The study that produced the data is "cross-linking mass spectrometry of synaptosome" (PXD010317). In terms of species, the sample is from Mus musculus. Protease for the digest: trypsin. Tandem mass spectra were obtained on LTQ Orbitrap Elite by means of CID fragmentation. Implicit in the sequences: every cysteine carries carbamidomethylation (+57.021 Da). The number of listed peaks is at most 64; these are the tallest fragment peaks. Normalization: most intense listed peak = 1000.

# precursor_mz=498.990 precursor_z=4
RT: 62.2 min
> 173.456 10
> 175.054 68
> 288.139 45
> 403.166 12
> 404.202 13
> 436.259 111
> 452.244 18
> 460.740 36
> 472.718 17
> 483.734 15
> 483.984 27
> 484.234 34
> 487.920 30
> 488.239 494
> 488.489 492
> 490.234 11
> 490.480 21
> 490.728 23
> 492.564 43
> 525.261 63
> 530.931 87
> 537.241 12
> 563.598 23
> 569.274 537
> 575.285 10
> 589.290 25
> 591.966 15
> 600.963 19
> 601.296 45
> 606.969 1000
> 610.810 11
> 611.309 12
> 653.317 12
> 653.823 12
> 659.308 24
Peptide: (+43.01)-MIDERQQELTHQEHR
Chance of being right: 85%
Mods: carbamylation on the N-terminus
Calculated monoisotopic mass: 1991.9232 Da
Intensity explained: 42%
Bond coverage: 9 of 14
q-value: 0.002
From protein: Vinculin (Vcl, Q64727)
Organism: Mus musculus
Peak assignments: 606.97 y14^3+, 530.93 y12^3+, 175.05 b1, 525.26 y8^2+, 288.14 b2, 460.74 y7^2+, 487.92 y11^3+, 589.29 y9^2+, 472.72 b7^2+, 404.20 y6^2+, 653.82 y10^2+ isotope, 653.32 y10^2+, 537.24 b8^2+, 403.17 b3